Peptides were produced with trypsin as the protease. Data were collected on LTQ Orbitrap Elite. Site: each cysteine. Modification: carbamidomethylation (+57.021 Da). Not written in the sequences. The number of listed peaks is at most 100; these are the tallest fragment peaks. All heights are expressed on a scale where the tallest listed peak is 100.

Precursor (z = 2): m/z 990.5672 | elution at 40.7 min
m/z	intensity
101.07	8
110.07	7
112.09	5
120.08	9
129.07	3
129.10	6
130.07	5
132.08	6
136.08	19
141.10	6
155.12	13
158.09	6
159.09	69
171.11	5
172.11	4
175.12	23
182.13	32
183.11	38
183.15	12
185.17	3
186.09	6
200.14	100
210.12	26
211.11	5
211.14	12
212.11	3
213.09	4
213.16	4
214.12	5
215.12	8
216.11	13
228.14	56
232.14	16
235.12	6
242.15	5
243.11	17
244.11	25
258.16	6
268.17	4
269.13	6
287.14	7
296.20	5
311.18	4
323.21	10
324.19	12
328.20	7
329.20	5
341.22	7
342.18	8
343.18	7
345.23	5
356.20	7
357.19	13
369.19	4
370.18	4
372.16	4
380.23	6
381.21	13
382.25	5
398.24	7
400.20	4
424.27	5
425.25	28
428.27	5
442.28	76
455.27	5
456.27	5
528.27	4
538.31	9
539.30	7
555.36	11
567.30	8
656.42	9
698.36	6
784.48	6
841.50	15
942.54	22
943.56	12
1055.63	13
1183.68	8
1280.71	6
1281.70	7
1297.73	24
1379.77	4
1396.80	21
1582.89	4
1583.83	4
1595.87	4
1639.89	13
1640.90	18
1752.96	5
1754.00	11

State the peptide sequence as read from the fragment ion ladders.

The precursor ion (m/z 990.5672, charge 2+) has a neutral mass of 1979.120 Da.

The y ions, taken from the C-terminus, build up from water plus a proton (19.018):
y1 175.12: +156.10 = R
y2 232.14: +57.02 = G
y3 345.23: +113.09 = L/I
y4 442.28: +97.05 = P
y5 555.36: +113.08 = L/I
y7 784.48: +229.12 = a gap, perhaps Q + T
y8 841.50: +57.02 = G
y9 942.54: +101.04 = T
y10 1055.63: +113.09 = L/I
y11 1183.68: +128.05 = Q
y12 1297.73: +114.05 = N
y13 1396.80: +99.07 = V
y14 1582.89: +186.09 = W
Final y -> MH+: 397.24 = a gap (residues unknown)

b series, read from the N-terminus, starting from a proton (1.007):
b2 228.14: +227.13 = a gap, perhaps A + R, or L/I + N, or Q + V
b3 341.22: +113.08 = L/I
b4 398.24: +57.02 = G

The steps fix [227.13]LGWVNQLTG[229.12]LPLGR, where a mass stands for residues that they leave open. I and L are not distinguished.

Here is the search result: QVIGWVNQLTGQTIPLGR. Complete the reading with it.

QV weighs 227.127, for the gap of 227.13.
QT weighs 229.106, for the gap of 229.12.
Peptide mass: 1979.095 Da (calculated).

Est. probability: 99%
What each peak is:
175.12,y1
232.14,y2
345.23,y3
442.28,y4
555.36,y5
784.48,y7
841.50,y8
942.54,y9
1055.63,y10
1183.68,y11
1297.73,y12
1396.80,y13
1582.89,y14
1639.89,y15
228.14,b2
341.22,b3
398.24,b4
158.09,y1-NH3
215.12,y2-NH3
328.20,y3-NH3
424.27,y4-H2O
425.25,y4-NH3
1280.71,y12-NH3
1379.77,y13-NH3
210.12,b2-H2O
211.11,b2-NH3
323.21,b3-H2O
324.19,b3-NH3
380.23,b4-H2O
381.21,b4-NH3
567.30,b5-NH3
101.07,a1
200.14,a2
171.11,internal-IG
183.15,internal-IP-CO
185.17,internal-VI-CO
186.09,internal-GQ
211.14,internal-IP
213.16,internal-VI
214.12,internal-VN
216.11,internal-GW-CO
242.15,internal-QL
243.11,internal-NQ
244.11,internal-GW
268.17,internal-PLG
269.13,internal-TGQ-H2O
287.14,internal-TGQ
342.18,internal-VNQ
343.18,internal-GWV
356.20,internal-NQL
357.19,internal-IGW
400.20,internal-WVN
455.27,internal-VNQL
456.27,internal-VIGW
112.09,immonium R-NH3
159.09,immonium W
1640.90,y15 iso1